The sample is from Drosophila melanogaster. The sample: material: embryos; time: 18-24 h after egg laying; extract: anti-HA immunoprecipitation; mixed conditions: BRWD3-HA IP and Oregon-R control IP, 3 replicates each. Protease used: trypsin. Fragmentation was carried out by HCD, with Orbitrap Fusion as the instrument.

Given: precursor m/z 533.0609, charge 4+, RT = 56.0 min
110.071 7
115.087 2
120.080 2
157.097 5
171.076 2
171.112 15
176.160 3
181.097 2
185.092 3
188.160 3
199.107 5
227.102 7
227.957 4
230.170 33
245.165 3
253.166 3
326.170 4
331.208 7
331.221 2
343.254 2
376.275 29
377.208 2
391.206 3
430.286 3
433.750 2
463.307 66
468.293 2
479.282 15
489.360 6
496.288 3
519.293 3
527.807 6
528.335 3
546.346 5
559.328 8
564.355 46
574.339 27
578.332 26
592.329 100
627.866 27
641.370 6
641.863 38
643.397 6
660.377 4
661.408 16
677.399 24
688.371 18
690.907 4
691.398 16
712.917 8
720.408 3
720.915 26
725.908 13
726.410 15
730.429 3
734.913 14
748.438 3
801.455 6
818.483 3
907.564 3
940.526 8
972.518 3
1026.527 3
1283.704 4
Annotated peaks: internal-SP-CO = 157.097; internal-PT-CO = 171.112; internal-PT-H2O = 181.097; internal-SP = 185.092; internal-PT = 199.107; internal-PE = 227.102; intact tag = 230.170; internal-PEV = 326.170; y4++ = 331.208; b1+ = 331.221; y1+ = 376.275; b2+ = 430.286; y2+ = 463.307; b6++ = 479.282; internal-ELRP = 496.288; b7-NH3++ = 519.293; b7++ = 527.807; y3-H2O+ = 546.346; b3+ = 559.328; y3+ = 564.355; y9-NH3++ = 578.332; b8++ = 592.329; b9++ = 641.863; y4-H2O+ = 643.397; a4+ = 660.377; y4+ = 661.408; b4+ = 688.371; b10++ = 691.398; y11-NH3++ = 712.917; b11-H2O++ = 725.908; b11-H2O++ iso1 = 726.410; y5-H2O+ = 730.429; b11++ = 734.913; y5+ = 748.438; b5+ = 801.455; b6-NH3+ = 940.526
Sequence: [+229.1629]-TVEELRPEVVSPTSK[+229.1629]
Probability correct: 0.99
Lower-ranked matches: none in contention
Calculated mass: 2128.2145 Da
Error: -0.0 ppm
Intensity explained: 76%
Backbone bonds with an ion: 14 of 14
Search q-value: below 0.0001
Protein match: Small ribosomal subunit protein RACK1 (Rack1, O18640)
Residues: 267-281
Taxon: Drosophila melanogaster
Measured neutral mass: 2128.214 Da
Residues whose order the peaks leave open: none